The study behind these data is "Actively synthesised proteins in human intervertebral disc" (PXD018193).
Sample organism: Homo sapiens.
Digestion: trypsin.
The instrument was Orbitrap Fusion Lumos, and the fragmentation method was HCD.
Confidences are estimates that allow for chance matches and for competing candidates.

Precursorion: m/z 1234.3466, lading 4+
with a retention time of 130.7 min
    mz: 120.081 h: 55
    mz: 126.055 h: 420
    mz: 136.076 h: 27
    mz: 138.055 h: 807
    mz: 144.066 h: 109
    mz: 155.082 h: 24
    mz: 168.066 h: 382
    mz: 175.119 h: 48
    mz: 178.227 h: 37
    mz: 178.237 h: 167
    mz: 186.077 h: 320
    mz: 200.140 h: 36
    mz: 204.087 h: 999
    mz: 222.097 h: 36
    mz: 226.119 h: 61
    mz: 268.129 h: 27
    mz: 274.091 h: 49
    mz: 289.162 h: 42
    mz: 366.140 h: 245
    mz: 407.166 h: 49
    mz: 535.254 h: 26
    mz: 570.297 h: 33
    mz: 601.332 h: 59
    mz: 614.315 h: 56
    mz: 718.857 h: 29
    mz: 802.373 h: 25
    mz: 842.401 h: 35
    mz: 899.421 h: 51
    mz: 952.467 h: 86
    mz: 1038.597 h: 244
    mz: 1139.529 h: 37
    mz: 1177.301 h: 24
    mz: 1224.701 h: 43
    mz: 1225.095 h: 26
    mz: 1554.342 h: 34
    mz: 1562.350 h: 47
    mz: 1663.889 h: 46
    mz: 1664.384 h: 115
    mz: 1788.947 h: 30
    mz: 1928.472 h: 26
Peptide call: no reliable match